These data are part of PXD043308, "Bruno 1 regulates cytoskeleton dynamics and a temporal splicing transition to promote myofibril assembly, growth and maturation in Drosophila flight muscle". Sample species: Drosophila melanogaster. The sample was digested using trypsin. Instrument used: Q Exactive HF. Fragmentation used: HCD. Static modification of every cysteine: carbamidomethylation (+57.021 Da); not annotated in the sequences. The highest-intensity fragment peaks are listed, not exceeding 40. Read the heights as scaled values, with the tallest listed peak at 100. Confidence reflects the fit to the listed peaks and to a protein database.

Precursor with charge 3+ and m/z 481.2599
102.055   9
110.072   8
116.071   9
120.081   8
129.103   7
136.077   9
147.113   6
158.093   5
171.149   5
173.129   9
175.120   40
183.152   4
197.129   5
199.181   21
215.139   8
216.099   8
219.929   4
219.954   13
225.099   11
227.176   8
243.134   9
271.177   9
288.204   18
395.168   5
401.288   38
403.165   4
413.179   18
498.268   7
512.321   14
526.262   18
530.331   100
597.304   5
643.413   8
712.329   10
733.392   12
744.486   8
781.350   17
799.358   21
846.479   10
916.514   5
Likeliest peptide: STSHIADSIELLR
Confidence: 99%
Mass error: +0.4 ppm
Backbone bonds with an ion: 9 of 12
Precursor neutral mass: 1440.758 Da
Annotated peaks: immonium E = 102.055; immonium H = 110.072; y1-NH3 = 158.093; y1 = 175.120; int. LL-CO = 199.181; int. IE-CO = 215.139; int. SH = 225.099; int. LL = 227.176; int. IE = 243.134; y2-NH3 = 271.177; y2 = 288.204; b4-H2O = 395.168; y3 = 401.288; b4 = 413.179; a5 = 498.268; y4-H2O = 512.321; b5 = 526.262; y4 = 530.331; b6 = 597.304; y5 = 643.413; b7 = 712.329; b8-H2O = 781.350; b8 = 799.358; y8 = 916.514